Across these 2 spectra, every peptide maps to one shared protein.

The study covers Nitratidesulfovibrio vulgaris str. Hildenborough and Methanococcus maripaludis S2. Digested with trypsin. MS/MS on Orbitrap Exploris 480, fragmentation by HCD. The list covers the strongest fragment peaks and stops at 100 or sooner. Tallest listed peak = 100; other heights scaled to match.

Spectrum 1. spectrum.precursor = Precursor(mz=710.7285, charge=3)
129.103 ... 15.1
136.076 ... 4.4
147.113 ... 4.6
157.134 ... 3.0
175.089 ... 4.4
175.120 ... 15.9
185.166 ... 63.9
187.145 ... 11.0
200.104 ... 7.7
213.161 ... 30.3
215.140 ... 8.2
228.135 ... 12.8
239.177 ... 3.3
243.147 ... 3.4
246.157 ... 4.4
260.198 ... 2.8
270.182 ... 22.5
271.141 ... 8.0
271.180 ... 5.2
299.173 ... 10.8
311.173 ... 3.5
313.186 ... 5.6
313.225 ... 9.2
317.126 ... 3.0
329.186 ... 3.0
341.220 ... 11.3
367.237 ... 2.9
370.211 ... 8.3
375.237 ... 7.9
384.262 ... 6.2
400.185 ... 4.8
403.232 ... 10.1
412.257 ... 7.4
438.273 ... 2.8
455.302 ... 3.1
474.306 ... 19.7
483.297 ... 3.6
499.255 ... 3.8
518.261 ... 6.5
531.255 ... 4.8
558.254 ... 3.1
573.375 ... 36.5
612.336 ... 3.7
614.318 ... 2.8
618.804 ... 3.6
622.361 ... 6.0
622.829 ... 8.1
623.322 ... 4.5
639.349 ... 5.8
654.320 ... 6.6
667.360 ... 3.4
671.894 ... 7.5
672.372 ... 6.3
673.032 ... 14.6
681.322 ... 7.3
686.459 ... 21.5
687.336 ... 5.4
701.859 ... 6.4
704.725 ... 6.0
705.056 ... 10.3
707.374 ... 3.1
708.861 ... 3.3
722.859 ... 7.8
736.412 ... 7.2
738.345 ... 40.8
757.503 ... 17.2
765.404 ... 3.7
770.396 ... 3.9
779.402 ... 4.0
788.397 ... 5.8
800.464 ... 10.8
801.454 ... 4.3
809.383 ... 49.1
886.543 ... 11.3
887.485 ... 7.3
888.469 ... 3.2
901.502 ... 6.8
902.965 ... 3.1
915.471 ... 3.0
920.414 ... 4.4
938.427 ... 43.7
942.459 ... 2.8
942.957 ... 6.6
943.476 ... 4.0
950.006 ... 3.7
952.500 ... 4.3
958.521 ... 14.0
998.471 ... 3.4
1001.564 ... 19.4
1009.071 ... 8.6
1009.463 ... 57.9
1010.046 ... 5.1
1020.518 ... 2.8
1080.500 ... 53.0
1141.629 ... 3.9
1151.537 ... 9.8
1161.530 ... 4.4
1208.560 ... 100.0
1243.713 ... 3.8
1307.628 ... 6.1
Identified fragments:
m/z 175.120: y1 +R
m/z 375.237: y3 +IS
m/z 474.306: y4 +V
m/z 573.375: y5 +V
m/z 686.459: y6 +I
m/z 757.503: y7 +A
m/z 886.543: y8 +E
m/z 1001.564: y9 +D
m/z 1243.713: y12 +GGK
m/z 622.361: y12²⁺
m/z 671.894: y13²⁺ +V
m/z 736.412: y14²⁺ +E
m/z 800.464: y15²⁺ +K
m/z 901.502: y16²⁺ +W(+15.99)
m/z 958.521: y17²⁺ +N
m/z 639.349: y17³⁺
m/z 673.032: y18³⁺ +T
m/z 215.140: b2 +IT
m/z 329.186: b3 +N
m/z 531.255: b4 +W(+15.99)
m/z 788.397: b6 +KE
m/z 622.829: b11²⁺
m/z 687.336: b12²⁺ +E
m/z 722.859: b13²⁺ +A
m/z 779.402: b14²⁺ +I
m/z 950.006: y17-NH3²⁺
m/z 311.173: b3-H2O
m/z 770.396: b6-H2O
m/z 187.145: a2
m/z 704.725: precursor-H2O³⁺
m/z 705.056: precursor-NH3³⁺
m/z 243.147: GGK internal
Leading candidate: ITNW(+15.99)KEVGGKDEAIVVISR
Probability: 0.90

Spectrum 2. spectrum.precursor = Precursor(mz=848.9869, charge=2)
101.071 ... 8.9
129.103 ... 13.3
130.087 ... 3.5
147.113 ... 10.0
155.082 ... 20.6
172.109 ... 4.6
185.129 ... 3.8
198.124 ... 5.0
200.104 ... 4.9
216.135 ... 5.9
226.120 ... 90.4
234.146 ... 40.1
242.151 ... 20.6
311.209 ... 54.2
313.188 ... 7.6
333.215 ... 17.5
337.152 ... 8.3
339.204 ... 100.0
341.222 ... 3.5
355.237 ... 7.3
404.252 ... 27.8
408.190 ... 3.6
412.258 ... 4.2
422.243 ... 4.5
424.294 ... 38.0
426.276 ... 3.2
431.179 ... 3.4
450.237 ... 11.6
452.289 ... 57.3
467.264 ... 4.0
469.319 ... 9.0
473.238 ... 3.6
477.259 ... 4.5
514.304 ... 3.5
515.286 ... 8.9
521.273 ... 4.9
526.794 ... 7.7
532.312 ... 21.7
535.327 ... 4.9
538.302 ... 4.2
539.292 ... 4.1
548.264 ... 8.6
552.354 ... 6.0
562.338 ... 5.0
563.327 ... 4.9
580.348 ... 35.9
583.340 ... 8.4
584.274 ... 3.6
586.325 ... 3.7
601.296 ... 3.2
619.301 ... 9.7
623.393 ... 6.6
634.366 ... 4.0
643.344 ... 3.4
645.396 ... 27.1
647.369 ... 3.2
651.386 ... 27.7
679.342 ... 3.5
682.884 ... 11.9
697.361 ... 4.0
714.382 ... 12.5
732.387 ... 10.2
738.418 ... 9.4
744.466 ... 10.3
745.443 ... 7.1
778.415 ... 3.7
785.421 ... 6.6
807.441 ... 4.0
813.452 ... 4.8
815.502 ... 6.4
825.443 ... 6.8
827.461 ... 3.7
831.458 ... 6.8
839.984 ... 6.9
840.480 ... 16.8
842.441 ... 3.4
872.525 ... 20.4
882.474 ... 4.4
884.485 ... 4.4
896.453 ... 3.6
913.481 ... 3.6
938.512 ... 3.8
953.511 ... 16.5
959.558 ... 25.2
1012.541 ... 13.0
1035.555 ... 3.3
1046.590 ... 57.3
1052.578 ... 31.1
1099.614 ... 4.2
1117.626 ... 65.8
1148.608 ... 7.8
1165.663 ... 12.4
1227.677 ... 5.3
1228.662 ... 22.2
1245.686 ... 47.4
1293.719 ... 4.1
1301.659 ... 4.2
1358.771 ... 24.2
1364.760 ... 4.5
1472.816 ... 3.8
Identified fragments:
m/z 147.113: y1 +K
m/z 234.146: y2 +S
m/z 333.215: y3 +V
m/z 404.252: y4 +A
m/z 532.312: y5 +Q
m/z 645.396: y6 +L
m/z 744.466: y7 +V
m/z 815.502: y8 +A
m/z 872.525: y9 +G
m/z 959.558: y10 +S
m/z 1046.590: y11 +S
m/z 1117.626: y12 +A
m/z 1245.686: y13 +Q
m/z 1358.771: y14 +L
m/z 155.082: b2 +PG
m/z 226.120: b3 +A
m/z 339.204: b4 +L
m/z 452.289: b5 +L
m/z 580.348: b6 +Q
m/z 651.386: b7 +A
m/z 738.418: b8 +S
m/z 825.443: b9 +S
m/z 882.474: b10 +G
m/z 953.511: b11 +A
m/z 1052.578: b12 +V
m/z 1165.663: b13 +L
m/z 1293.719: b14 +Q
m/z 1364.760: b15 +A
m/z 129.103: y1-H2O
m/z 130.087: y1-NH3
m/z 216.135: y2-H2O
m/z 514.304: y5-H2O
m/z 515.286: y5-NH3
m/z 1099.614: y12-H2O
m/z 1227.677: y13-H2O
m/z 1228.662: y13-NH3
m/z 562.338: b6-H2O
m/z 563.327: b6-NH3
m/z 807.441: b9-H2O
m/z 1035.555: b12-NH3
m/z 198.124: a3
m/z 311.209: a4
m/z 424.294: a5
m/z 552.354: a6
m/z 623.393: a7
m/z 839.984: precursor-H2O²⁺
m/z 840.480: precursor-NH3²⁺
m/z 172.109: QA-CO internal
m/z 185.129: AL internal
m/z 200.104: QA internal
m/z 242.151: LQ internal
m/z 313.188: LQA internal
m/z 341.222: VLQ internal
m/z 355.237: LLQ internal
m/z 412.258: AVLQ internal
m/z 426.276: ALLQ internal
m/z 101.071: Imm-Q
Leading candidate: PGALLQASSGAVLQAVSK
Probability: 0.99

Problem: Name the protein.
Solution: Phosphate-binding protein (pstS, Q728X5, Nitratidesulfovibrio vulgaris).

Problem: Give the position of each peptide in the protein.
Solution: ITNWKEVGGKDEAIVVISR (133-151), PGALLQASSGAVLQAVSK (173-190).

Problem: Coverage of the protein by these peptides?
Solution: Residue count: 37 covered of 270 total (14%).